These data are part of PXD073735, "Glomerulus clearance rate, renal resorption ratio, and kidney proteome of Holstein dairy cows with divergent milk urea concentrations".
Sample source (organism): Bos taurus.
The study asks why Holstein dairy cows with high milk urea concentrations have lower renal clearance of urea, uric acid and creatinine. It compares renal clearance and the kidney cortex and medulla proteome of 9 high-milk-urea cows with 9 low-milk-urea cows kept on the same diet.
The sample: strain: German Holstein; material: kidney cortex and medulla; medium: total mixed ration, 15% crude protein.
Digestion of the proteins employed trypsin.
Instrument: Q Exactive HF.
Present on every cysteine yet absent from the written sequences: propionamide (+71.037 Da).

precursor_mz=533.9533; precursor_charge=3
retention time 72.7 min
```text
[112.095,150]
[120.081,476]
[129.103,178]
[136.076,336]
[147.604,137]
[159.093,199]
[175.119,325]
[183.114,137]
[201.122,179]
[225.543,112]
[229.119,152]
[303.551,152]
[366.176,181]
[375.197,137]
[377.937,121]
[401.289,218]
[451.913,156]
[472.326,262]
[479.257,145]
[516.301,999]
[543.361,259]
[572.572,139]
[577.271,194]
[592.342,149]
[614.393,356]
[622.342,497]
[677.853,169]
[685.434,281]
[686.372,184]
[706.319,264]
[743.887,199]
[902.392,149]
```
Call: LDQPDPGAVAAAAILR + a sodium ion in place of a proton (+21.982 Da) (site open)
Confidence: 90%
Not ruled out: none close
Source protein: Triokinase/FMN cyclase (TKFC, Q58DK4)
Species: Bos taurus
Precursor neutral mass: 1598.838 Da
Identified fragments:
```text
[112.095,150] n/a
[120.081,476] n/a
[129.103,178] n/a
[136.076,336] n/a
[147.604,137] n/a
[159.093,199] n/a
[175.119,325] y1
[183.114,137] n/a
[201.122,179] a2
[225.543,112] n/a
[229.119,152] b2
[303.551,152] n/a
[366.176,181] n/a
[375.197,137] n/a
[377.937,121] n/a
[401.289,218] y3
[451.913,156] n/a
[472.326,262] y4
[479.257,145] n/a
[516.301,999] n/a
[543.361,259] y5
[572.572,139] n/a
[577.271,194] n/a
[592.342,149] n/a
[614.393,356] y6
[622.342,497] y13^2
[677.853,169] y14-NH3^2
[685.434,281] y7
[686.372,184] y14^2
[706.319,264] n/a
[743.887,199] y15^2
[902.392,149] n/a
```